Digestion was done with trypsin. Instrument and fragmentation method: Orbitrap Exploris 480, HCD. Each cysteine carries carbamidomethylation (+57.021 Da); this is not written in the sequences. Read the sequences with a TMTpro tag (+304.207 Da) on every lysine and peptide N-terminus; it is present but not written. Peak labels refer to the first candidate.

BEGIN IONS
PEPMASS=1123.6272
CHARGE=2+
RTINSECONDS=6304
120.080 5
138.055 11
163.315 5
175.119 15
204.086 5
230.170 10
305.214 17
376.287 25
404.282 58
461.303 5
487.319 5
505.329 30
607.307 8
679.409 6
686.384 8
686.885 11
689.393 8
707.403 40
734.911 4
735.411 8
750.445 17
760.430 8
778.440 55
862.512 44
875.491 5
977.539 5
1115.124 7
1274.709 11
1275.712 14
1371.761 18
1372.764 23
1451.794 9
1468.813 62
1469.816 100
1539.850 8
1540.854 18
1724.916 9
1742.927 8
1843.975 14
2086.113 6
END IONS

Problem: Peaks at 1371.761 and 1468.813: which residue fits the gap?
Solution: A residue mass of 97.053, that of proline (P), matches the observed gap of 97.052.

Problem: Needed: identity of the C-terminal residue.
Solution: Arginine (R).

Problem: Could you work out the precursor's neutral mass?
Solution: 2245.240 Da, from (m/z − 1.00728) × 2.

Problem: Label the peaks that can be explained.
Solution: [(175.119, "y1 +R"), (862.512, "y7"), (977.539, "y8 +D"), (1274.709, "y11 +PSI"), (1371.761, "y12 +P"), (686.384, "y12++"), (1468.813, "y13 +P"), (734.911, "y13++"), (1539.850, "y14 +A"), (404.282, "b1 +V"), (505.329, "b2 +T"), (707.403, "b3 +W(ox)"), (778.440, "b4 +A"), (875.491, "b5 +P"), (1451.794, "y13-NH3"), (487.319, "b2-H2O"), (689.393, "b3-H2O"), (760.430, "b4-H2O"), (376.287, "a1"), (679.409, "a3"), (750.445, "a4"), (607.307, "int PPPSID"), (120.080, "immonium F"), (305.214, "whole tag"), (686.885, "y12++ isotope"), (735.411, "y13++ isotope"), (1275.712, "y11 isotope"), (1372.764, "y12 isotope"), (1469.816, "y13 isotope")]

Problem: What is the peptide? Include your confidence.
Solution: VTW(ox)APPPSIDLTNFLVR
How sure: 90%
Close rivals: none